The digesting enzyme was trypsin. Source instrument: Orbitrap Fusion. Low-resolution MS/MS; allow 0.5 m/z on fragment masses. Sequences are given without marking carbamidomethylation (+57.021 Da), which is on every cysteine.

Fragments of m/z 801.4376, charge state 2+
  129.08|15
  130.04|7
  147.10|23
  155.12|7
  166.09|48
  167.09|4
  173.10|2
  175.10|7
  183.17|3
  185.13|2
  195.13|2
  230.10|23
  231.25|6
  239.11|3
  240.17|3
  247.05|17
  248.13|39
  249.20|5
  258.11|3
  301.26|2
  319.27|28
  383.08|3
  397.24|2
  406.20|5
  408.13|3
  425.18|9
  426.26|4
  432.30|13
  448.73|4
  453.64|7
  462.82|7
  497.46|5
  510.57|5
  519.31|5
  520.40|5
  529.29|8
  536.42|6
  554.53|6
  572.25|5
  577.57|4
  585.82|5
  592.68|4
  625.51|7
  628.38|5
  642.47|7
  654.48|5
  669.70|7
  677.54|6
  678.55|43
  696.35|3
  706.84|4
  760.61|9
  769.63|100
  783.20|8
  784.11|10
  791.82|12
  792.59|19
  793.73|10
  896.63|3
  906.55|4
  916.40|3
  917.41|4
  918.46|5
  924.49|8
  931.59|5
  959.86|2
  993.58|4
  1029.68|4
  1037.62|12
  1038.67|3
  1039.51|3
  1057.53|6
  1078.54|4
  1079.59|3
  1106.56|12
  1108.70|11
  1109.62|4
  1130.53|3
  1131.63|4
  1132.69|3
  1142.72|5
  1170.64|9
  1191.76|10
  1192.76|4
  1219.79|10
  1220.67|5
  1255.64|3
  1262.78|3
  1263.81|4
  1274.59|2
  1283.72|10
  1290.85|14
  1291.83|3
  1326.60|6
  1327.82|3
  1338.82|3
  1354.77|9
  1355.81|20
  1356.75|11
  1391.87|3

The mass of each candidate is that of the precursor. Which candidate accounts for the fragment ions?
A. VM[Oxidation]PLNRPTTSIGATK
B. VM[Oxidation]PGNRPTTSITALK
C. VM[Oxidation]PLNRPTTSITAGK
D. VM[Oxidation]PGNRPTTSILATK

Chosen: D (VM[Oxidation]PGNRPTTSILATK). Series b and y, matched ions: 11 for A, 10 for B, 7 for C and 16 for D.

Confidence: 99%
Peaks accounted for: 129.08 [y1-H2O] | 147.10 [y1] | 230.10 [y2-H2O or b2-NH3] | 247.05 [b2] | 248.13 [y2] | 301.26 [y3-H2O] | 319.27 [y3] | 432.30 [y4] | 678.55 [y13²⁺] | 792.59 [prec-H2O²⁺] | 931.59 [y9] | 1039.51 [b10-H2O] | 1057.53 [b10] | 1170.64 [b11] | 1283.72 [b12] | 1338.82 [y13-NH3] | 1354.77 [b13] | 1355.81 [y13] | 1356.75 [y13 13C]